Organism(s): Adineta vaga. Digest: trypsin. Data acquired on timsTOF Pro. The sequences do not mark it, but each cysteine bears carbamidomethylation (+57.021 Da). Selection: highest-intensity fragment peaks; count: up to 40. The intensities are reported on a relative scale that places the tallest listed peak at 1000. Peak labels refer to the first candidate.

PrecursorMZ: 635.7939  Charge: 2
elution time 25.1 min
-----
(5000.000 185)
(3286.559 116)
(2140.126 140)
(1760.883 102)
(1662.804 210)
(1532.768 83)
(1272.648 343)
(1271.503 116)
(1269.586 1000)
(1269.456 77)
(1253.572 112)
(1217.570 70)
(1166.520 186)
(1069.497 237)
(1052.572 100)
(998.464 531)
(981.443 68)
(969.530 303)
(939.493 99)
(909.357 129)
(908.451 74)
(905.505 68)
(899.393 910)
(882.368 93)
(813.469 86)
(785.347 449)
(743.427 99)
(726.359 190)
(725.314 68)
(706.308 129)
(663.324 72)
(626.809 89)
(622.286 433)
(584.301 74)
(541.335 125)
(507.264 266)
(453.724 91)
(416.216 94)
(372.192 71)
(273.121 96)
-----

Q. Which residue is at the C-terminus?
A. It is lysine (K).

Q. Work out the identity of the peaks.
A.
507.264,y4
622.286,y5
785.347,y6
899.393,y7
998.464,y8
1069.497,y9
273.121,b3
372.192,b4
882.368,y7-NH3
981.443,y8-NH3

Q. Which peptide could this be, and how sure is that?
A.
- NSAVNYDSCLK | 99%

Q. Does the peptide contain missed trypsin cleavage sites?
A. Count: 0.